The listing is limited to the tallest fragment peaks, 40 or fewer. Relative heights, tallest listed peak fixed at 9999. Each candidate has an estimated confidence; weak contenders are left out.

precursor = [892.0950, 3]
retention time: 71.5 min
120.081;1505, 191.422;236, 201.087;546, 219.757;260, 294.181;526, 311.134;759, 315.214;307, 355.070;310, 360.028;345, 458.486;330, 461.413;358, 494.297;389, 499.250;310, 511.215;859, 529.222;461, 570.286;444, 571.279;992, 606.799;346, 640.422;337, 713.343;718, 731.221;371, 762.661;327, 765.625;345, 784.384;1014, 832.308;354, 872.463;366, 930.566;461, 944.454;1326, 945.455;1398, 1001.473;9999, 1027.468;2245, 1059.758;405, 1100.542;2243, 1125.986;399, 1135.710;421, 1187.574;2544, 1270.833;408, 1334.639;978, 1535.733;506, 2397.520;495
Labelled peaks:
y2 294.181
y4 494.297
y8 944.454
y9 1001.473
y10 1100.542
y11 1187.574
y12 1334.639
b6 529.222
b8 713.343
b9 784.384
b12 1027.468
b4-H2O 311.134
b6-H2O 511.215
int AE 201.087
Imm-F 120.081
y8+i 945.455
Match: EGAAEALAAGADIAEFSVGGMDFSLFK (prob. 0.90)
Mods: none; Elemental formula: C119H180N28O40S; Theoretical neutral mass: 2673.2632 Da; Precursor mass error: -0.0 ppm; Backbone bonds with an ion: 11 of 26; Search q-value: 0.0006; From protein: UDP-glucose:glycoprotein glucosyltransferase 1 (UGGT1, Q9NYU2); Precursor neutral mass: 2673.263 Da

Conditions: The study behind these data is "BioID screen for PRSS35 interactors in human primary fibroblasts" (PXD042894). The sample originates from Homo sapiens. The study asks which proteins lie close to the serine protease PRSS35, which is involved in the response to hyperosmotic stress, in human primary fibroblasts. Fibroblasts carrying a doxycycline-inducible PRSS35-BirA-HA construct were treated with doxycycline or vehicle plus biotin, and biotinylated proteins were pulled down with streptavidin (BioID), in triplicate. Experimental condition: strain: primary fibroblasts; material: cells; genotype: doxycycline-inducible PRSS35-BirA-HA; treatment: doxycycline + biotin; dose: 20 ng/ml doxycycline, 50 uM biotin; time: 16 h pre-treatment then 24 h with biotin; extract: streptavidin pull-down of biotinylated proteins. Protein digestion was performed with trypsin. MS used: Q Exactive HF.